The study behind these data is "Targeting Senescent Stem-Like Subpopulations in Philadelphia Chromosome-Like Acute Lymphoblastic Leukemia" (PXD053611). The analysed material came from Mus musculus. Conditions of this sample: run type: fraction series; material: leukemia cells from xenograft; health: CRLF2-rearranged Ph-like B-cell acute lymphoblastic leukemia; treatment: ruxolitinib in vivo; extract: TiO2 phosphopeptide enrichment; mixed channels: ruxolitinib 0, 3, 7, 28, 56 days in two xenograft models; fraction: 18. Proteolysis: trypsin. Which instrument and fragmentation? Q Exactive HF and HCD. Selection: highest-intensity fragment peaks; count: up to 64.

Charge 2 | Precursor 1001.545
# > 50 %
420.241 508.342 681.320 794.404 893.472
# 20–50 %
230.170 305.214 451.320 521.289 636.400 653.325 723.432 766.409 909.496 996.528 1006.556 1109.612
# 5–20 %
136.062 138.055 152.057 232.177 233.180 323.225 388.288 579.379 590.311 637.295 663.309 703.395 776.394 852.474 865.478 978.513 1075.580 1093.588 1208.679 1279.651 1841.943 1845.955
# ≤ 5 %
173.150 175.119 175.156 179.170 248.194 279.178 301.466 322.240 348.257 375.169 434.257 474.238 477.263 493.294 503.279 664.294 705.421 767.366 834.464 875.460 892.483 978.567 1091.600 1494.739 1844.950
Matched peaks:
  451.320 y1
  508.342 y2
  579.379 y3
  636.400 y4
  723.432 y5
  852.474 y6
  909.496 y7
  996.528 y8
  1109.612 y9
  1208.679 y10
  420.241 b1
  521.289 b2
  681.320 b3
  794.404 b4
  893.472 b5
  1006.556 b6
  1093.588 b7
  1279.651 b9
  1494.739 b12
  705.421 y5-18
  834.464 y6-18
  978.513 y8-18
  1091.600 y9-18
  503.279 b2-18
  663.309 b3-18
  776.394 b4-18
  875.460 b5-18
  1075.580 b7-18
  493.294 a2
  653.325 a3
  766.409 a4
  865.478 a5
  978.567 a6
  375.169 int TC[Carbamidomethyl]I
  474.238 int TC[Carbamidomethyl]IV
  305.214 cleaved tag
Proposed sequence: [TMTpro]-DTC[Carbamidomethyl]IVISGESGAGK[TMTpro] (0.99)
Modifications: a TMTpro tag on the N-terminus, carbamidomethylation on C3 and a TMTpro tag on K14
Molecular formula: C72[13C]14H146N18[15N]4O29S
Monoisotopic mass: 2001.0698 Da
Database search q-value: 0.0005
Protein match: Unconventional myosin-Ig (Myo1g, Q5SUA5)
Organism: Mus musculus
Observed mass: 2001.075 Da